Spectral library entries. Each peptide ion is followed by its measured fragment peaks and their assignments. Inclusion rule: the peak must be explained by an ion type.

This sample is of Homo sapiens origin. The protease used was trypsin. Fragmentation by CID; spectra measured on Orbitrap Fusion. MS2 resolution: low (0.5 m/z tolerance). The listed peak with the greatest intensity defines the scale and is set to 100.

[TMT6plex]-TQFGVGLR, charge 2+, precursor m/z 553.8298
175.13 14 y1
328.15 12 y3-NH3
331.19 10 b1
345.24 10 y3
459.18 17 b2
501.27 15 y5
545.02 100 precursor-H2O^2
578.30 8 a3
606.36 17 b3
648.33 16 y6
663.25 32 b4
762.36 44 b5
776.38 21 y7
819.34 44 b6
820.50 8 b6 M+1
932.54 46 b7
Conf.: 99%

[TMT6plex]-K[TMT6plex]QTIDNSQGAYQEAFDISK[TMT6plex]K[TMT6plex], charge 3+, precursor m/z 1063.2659
467.41 43 y4^2
522.85 23 b5^2
587.40 11 b1
633.88 19 y7^2
716.00 35 b9^2
751.39 39 b10^2
820.61 48 y3
843.70 21 y10^2
896.78 31 b12^2
907.74 15 y12^2
929.42 10 b4
933.36 33 y4
934.31 18 y4 M+1
961.63 41 b13^2
996.70 23 b14^2
1027.36 12 b5-NH3
1044.65 100 b5
1048.39 24 y5
1072.30 12 y15^2
1128.02 50 b16^2
1129.91 16 y16^2
1184.57 14 b17^2
1195.40 27 y6
1196.34 9 y6 M+1
1266.57 44 y7
1373.62 14 b8
1395.71 18 y8
1397.77 21 b19-H2O^2
1406.84 26 b19^2
Conf.: 99%

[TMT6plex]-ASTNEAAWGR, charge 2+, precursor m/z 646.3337
301.25 7 b1
401.24 6 y3-NH3
560.26 34 y5
585.23 6 b4-H2O
586.34 7 b4-NH3
603.31 9 b4
637.51 100 precursor-H2O^2
803.27 17 y7 or b6
874.64 38 b7
904.30 7 y8
Conf.: 99%